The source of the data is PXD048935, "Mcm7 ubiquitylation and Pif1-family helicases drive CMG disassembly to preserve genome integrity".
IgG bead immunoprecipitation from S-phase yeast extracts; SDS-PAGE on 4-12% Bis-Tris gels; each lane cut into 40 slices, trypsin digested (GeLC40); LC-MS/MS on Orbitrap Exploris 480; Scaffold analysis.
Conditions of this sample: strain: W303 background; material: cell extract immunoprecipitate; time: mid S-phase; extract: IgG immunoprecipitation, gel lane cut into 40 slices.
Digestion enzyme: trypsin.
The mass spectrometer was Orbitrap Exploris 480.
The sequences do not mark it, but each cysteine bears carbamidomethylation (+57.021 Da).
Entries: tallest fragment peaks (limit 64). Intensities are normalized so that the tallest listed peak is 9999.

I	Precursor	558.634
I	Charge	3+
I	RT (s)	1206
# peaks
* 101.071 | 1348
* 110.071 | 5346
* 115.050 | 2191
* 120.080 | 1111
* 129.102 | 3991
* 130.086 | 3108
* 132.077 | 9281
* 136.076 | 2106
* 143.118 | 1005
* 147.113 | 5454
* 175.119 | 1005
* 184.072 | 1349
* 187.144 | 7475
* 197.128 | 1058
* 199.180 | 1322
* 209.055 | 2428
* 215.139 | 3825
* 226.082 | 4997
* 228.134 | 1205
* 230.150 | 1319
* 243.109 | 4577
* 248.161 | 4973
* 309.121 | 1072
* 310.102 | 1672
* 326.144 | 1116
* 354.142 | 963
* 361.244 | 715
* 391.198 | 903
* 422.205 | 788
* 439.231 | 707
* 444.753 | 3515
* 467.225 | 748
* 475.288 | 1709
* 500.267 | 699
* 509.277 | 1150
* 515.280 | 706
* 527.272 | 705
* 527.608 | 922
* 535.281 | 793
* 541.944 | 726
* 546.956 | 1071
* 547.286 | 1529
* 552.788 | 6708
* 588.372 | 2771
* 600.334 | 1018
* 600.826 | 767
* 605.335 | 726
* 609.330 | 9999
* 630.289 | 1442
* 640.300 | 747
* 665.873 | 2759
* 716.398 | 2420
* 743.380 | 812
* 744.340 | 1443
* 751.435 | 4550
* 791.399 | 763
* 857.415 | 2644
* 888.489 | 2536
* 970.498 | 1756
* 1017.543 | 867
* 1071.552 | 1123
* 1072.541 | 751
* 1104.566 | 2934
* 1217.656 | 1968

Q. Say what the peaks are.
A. 147.113: y1 +K | 248.161: y2 +T | 361.244: y3 +I | 475.288: y4 +N | 588.372: y5 +L | 751.435: y6 +Y | 888.489: y7 +H | 444.753: y7^2 | 1017.543: y8 +E | 509.277: y8^2 | 1104.566: y9 +S | 552.788: y9^2 | 1217.656: y10 +L | 609.330: y10^2 | 665.873: y11^2 +I | 716.398: y12^2 +T | 243.109: b2 +NQ | 129.102: y1-H2O | 130.086: y1-NH3 | 230.150: y2-H2O | 500.267: y8-H2O^2 | 226.082: b2-NH3 | 326.144: b3-H2O | 439.231: b4-H2O | 187.144: internal TI-CO | 197.128: internal TI-H2O | 215.139: internal TI | 228.134: internal LN | 354.142: internal SEH | 391.198: internal YLN | 467.225: internal LSEH | 101.071: Q immonium | 110.071: H immonium | 136.076: Y immonium

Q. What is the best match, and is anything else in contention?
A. {"NQTILSEHYLNITK": 0.99}

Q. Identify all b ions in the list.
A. b2.

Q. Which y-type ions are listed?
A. y1, y2, y3, y4, y5, y6, y7, y8, y9, y10, y11 and y12.

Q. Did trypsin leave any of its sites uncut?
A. Zero missed sites.

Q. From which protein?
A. ATP-dependent RNA helicase HCA4 (HCA4, P20448), residues 542 to 555.